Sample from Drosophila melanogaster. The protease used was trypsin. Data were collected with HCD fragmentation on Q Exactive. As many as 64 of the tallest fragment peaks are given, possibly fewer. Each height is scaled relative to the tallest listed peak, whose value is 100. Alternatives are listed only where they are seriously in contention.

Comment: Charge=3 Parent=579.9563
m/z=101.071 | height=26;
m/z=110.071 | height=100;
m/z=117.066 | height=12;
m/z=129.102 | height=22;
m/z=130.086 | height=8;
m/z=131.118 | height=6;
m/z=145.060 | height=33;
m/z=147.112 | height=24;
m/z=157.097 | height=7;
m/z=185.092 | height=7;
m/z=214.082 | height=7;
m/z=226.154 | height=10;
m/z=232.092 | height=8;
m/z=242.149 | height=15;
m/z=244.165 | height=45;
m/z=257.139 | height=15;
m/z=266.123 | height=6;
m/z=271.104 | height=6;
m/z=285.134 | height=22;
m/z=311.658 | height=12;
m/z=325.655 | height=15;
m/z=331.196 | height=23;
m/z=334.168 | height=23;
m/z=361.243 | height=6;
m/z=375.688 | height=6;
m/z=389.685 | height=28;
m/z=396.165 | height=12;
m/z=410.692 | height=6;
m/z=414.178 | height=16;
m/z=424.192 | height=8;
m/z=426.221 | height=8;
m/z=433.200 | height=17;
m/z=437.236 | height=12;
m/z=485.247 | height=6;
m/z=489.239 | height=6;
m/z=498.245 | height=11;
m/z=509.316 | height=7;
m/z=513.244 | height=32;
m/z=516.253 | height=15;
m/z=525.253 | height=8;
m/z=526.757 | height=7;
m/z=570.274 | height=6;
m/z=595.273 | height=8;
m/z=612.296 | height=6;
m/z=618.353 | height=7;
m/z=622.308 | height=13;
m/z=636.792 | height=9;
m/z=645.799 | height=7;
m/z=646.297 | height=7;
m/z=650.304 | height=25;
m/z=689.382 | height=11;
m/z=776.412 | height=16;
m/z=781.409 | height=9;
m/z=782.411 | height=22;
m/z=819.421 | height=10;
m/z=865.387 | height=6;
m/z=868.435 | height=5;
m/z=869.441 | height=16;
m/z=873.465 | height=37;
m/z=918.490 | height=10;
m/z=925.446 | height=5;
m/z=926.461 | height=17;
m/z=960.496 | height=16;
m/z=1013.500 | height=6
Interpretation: HFEVHQSPSASTVSPK
P(correct): 99%
Formula: C76H116N22O25 | Calculated monoisotopic mass: 1736.8482 Da | Mass error: -0.6 ppm | Protein: LD15904p (pzg, Q9VP57) | Neutral mass: 1736.847 Da
Explained peaks: Imm-Q at 101.07, Imm-H at 110.07, y1-18 at 129.10, y1-17 at 130.09, y1 at 147.11, y3-18(2+) at 157.10, internal SP at 185.09, y2-18 at 226.15, y2 at 244.17, a2 at 257.14, internal HQ at 266.12, b2 at 285.13, b5(2+) at 325.66, y3 at 331.20, b6(2+) at 389.69, b3-18 at 396.17, b3 at 414.18, b7-18(2+) at 424.19, b7(2+) at 433.20, y9(2+) at 437.24, a4 at 485.25, b4 at 513.24, b11-18(2+) at 595.27, a5 at 622.31, b12-18(2+) at 645.80, b12-18(2+) 13C at 646.30, b5 at 650.30, y7 at 689.38, y8 at 776.41, b7 at 865.39, y9 at 873.47, y10 at 960.50